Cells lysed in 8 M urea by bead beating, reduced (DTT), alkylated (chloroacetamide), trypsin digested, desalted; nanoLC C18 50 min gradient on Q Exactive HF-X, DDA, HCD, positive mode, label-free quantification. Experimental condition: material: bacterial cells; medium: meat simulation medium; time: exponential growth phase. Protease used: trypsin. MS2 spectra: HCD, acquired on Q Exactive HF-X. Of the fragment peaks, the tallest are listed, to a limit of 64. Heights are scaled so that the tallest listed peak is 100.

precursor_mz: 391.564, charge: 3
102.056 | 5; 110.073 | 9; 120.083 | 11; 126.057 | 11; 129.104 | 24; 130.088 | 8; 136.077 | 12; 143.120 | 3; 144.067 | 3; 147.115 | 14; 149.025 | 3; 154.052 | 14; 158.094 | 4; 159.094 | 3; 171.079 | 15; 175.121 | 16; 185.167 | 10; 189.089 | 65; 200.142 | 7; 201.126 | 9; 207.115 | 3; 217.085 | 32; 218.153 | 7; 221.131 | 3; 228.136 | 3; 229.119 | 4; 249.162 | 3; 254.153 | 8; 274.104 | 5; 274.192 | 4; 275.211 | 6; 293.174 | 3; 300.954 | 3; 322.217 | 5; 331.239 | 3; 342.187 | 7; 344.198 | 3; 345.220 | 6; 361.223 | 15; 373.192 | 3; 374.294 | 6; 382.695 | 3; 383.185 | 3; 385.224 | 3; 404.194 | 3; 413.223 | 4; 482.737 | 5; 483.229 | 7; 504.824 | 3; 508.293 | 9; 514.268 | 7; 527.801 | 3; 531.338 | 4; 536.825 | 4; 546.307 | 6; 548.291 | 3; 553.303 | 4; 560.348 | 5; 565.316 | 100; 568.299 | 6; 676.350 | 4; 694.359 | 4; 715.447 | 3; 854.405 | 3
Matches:
  IRN(deam)EVTQLAK (fair)
Marked peaks: {"102.056": "immonium E", "129.104": "y1-H2O", "130.088": "y1-NH3", "147.115": "y1", "200.142": "y2-H2O", "201.126": "y2-NH3", "218.153": "y2", "331.239": "y3", "385.224": "b3", "514.268": "b4", "560.348": "y5"}